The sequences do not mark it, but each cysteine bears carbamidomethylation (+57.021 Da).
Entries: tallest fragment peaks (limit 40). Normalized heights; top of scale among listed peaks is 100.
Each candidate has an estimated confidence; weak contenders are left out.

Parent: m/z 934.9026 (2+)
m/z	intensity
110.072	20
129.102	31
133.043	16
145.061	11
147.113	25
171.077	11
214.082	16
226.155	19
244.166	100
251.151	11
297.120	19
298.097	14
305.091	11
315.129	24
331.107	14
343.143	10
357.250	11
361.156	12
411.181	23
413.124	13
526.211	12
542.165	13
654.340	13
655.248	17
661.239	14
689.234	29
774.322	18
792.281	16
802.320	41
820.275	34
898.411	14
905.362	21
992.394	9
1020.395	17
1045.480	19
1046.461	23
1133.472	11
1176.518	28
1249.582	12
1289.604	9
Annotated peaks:
* 110.072 = Imm-H
* 129.102 = y1-H2O
* 133.043 = Imm-C(cam)
* 145.061 = b2
* 147.113 = y1
* 214.082 = b3-H2O
* 226.155 = y2-H2O
* 244.166 = y2
* 315.129 = b4-H2O
* 343.143 = internal CSL-H2O
* 357.250 = y3
* 361.156 = internal CSL
* 411.181 = internal CHI
* 413.124 = internal DCH
* 526.211 = internal DCHI
* 542.165 = internal EDCH
* 654.340 = y5
* 898.411 = y7
* 1045.480 = y8
* 1176.518 = y9
* 1289.604 = y10
ID: GSSTCSLMFEDCHIPK, 0.99
Modifications: only the fixed ones
Molecular formula: C77H121N21O27S3
Mass error: +0.2 ppm
Cleavages seen: 9 of 15
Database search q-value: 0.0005
From protein: Short-chain specific acyl-CoA dehydrogenase, mitochondrial (LOC118274443, A0A2H1V0Y7)
Protein positions: 230-245

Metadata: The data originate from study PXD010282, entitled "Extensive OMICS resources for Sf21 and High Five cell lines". Organisms in this study: Spodoptera frugiperda and Trichoplusia ni. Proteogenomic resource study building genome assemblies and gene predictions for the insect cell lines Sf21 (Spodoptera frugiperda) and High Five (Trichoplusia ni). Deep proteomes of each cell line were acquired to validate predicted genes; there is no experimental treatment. The digest was prepared with trypsin. The software merged each recognised isotope cluster into one peak at charge 1.